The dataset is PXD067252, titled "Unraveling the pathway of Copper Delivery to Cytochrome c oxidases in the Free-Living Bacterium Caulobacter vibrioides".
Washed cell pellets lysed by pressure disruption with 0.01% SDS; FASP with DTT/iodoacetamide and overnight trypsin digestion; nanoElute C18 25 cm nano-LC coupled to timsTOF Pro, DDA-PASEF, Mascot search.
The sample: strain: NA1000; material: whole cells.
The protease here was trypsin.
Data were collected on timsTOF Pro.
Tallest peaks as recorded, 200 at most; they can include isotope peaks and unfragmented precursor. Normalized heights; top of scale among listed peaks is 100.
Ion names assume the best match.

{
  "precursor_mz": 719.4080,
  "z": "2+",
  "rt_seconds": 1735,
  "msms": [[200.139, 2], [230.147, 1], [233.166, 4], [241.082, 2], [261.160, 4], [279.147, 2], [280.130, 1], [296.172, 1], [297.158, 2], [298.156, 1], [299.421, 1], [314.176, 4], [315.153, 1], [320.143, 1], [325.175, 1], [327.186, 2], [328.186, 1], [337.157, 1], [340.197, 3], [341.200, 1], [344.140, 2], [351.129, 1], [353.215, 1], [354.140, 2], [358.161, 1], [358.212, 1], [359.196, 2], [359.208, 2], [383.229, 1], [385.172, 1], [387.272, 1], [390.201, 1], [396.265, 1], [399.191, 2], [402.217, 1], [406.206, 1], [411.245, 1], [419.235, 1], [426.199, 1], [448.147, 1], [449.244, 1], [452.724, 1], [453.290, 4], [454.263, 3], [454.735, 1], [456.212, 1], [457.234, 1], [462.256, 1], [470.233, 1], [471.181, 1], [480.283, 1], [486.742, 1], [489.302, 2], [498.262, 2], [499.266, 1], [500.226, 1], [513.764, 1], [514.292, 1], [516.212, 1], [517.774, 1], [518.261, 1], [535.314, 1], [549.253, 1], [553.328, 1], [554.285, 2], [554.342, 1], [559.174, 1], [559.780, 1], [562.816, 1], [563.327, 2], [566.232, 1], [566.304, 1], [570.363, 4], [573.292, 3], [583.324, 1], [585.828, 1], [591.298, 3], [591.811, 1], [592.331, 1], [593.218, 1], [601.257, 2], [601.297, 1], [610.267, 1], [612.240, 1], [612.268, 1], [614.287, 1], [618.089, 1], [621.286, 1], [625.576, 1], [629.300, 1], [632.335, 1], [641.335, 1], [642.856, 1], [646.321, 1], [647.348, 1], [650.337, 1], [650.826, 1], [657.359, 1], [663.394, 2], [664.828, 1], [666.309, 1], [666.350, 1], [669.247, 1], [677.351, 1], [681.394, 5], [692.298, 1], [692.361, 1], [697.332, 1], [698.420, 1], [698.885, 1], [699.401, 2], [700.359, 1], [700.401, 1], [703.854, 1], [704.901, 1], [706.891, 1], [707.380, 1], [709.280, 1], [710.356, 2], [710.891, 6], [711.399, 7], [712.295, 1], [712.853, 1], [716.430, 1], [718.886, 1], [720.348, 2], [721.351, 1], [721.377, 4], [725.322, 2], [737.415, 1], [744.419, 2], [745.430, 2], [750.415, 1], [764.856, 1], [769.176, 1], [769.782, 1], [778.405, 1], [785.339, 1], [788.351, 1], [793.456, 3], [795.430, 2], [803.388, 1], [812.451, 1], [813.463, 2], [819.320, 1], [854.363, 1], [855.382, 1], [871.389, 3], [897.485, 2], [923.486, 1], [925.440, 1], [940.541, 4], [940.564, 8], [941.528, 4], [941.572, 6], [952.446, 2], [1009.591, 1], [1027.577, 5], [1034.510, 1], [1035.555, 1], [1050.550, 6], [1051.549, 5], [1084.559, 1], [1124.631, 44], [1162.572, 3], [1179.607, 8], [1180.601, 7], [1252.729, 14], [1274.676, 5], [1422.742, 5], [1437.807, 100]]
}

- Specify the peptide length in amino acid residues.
  Peptide length = 13 residues.

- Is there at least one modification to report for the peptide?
  No modifications to list.

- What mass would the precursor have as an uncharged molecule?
  Evaluating 2 × (m/z − 1.00728) gives 1436.801 Da.

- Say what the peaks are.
  b3-H2O 296.172
b3-NH3 297.158
b3 314.176
internal-VVE 328.186
internal-VEE 358.161
internal-SPVV 383.229
y3 387.272
y8-NH3++ 462.256
internal-PSPVV 480.283
b5 498.262
b5 isotope 499.266
y9++ 514.292
internal-PVVEE 554.285
y10++ 562.816
b7-NH3 677.351
precursor-NH3++ 710.891
precursor-NH3++ isotope 711.399
y6 744.419
b8 793.456
y8 940.541
y9 1027.577
b10-NH3 1034.510
y10 1124.631
y11 1252.729
precursor 1437.807

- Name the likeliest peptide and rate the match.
  1) NAKPSPVVEEVIR | almost certain

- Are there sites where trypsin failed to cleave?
  Zero missed sites.

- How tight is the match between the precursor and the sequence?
  Calc. m/z 719.4066, error +1.9 ppm.